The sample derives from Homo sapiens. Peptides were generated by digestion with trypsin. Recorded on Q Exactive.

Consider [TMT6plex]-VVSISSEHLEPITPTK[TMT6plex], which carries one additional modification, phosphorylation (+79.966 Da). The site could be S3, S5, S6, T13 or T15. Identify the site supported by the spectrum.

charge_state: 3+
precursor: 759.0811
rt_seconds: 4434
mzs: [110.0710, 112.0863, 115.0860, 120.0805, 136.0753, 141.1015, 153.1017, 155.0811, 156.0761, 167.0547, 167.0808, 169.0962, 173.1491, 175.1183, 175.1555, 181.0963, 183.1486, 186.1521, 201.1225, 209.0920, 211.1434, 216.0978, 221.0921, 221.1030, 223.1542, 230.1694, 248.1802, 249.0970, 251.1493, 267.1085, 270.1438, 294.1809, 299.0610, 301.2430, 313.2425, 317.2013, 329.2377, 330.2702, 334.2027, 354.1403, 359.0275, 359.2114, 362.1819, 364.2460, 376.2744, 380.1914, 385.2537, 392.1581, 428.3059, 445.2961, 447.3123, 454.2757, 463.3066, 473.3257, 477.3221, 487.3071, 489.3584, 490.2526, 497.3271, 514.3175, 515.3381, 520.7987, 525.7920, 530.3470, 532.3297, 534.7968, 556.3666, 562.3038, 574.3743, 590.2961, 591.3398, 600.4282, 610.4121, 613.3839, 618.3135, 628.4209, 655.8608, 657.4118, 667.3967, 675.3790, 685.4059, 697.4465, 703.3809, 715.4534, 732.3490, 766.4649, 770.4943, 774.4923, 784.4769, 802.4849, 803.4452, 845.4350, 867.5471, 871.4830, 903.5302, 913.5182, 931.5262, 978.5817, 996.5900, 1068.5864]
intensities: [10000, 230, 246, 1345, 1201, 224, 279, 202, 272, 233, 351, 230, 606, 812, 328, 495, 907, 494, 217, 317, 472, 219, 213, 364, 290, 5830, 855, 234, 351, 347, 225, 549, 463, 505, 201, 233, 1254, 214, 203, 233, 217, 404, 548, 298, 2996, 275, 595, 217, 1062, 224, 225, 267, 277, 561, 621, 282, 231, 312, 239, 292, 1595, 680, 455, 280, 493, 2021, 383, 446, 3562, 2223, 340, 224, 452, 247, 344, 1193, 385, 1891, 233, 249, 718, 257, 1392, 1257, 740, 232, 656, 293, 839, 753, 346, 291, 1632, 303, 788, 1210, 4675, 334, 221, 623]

Position of the modification: T13. Written out: [TMT6plex]-VVSISSEHLEPIT[Phospho]PTK[TMT6plex]. Modification at T13 explains y2 at 477.3221 and y3 at 574.3743; modification at T15 does not. The ions b8++ at 534.7968, b6 at 802.4849 and b7 at 931.5262 fit T13 and not S6. Putting the modification on T13 matches b8++ at 534.7968, b5 at 715.4534 and b7 at 931.5262; putting it on S5 does not.

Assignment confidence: 0.99
Fragment ions:
m/z 376.2744: y1
m/z 477.3221: y2
m/z 574.3743: y3
m/z 329.2377: b1
m/z 428.3059: b2
m/z 515.3381: b3
m/z 628.4209: b4
m/z 715.4534: b5
m/z 802.4849: b6
m/z 931.5262: b7
m/z 1068.5864: b8
m/z 534.7968: b8++
m/z 591.3398: b9++
m/z 655.8608: b10++
m/z 556.3666: y3-H2O
m/z 657.4118: y4-H3PO4
m/z 770.4943: y5-H3PO4
m/z 867.5471: y6-H3PO4
m/z 996.5900: y7-H3PO4
m/z 497.3271: b3-H2O
m/z 610.4121: b4-H2O
m/z 697.4465: b5-H2O
m/z 784.4769: b6-H2O
m/z 913.5182: b7-H2O
m/z 525.7920: b8-H2O++
m/z 301.2430: a1
m/z 600.4282: a4
m/z 774.4923: a6
m/z 903.5302: a7
m/z 183.1486: PI-CO internal
m/z 201.1225: SI internal
m/z 211.1434: PI internal
m/z 223.1542: HL-CO internal
m/z 249.0970: EH-H2O internal
m/z 251.1493: HL internal
m/z 267.1085: EH internal
m/z 354.1403: SEH internal
m/z 362.1819: EHL-H2O internal
m/z 380.1914: EHL internal
m/z 392.1581: PIT[Phospho] internal
m/z 110.0710: imm H
m/z 230.1694: cleaved tag